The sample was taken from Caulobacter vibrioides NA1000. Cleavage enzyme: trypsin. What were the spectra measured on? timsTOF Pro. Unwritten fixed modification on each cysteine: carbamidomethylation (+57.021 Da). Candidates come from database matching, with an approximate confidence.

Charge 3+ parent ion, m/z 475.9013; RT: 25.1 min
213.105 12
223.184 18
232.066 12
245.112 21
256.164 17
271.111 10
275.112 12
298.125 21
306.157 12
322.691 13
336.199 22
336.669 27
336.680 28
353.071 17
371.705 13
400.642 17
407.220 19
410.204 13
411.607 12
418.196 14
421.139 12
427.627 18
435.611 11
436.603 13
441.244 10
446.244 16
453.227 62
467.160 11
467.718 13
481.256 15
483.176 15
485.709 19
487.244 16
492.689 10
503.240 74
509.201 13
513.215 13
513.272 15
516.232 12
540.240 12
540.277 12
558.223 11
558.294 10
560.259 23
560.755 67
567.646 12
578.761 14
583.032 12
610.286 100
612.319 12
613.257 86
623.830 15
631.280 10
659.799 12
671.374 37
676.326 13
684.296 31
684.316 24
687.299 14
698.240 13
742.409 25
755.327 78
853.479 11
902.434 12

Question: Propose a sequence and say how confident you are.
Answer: KKDDLAAACFMR
Estimated probability: 0.99
Competing matches: nothing close

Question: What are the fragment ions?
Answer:
256.164 int LAA
306.157 y2
371.705 b7^2+
407.220 b8^2+
453.227 y3
487.244 b4
613.257 y4
671.374 b6
684.296 y5
742.409 b7
755.327 y6

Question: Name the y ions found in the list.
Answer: y2, y3, y4, y5 and y6.

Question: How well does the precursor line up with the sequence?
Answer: We calculate m/z 475.9041, so the error is -5.9 ppm.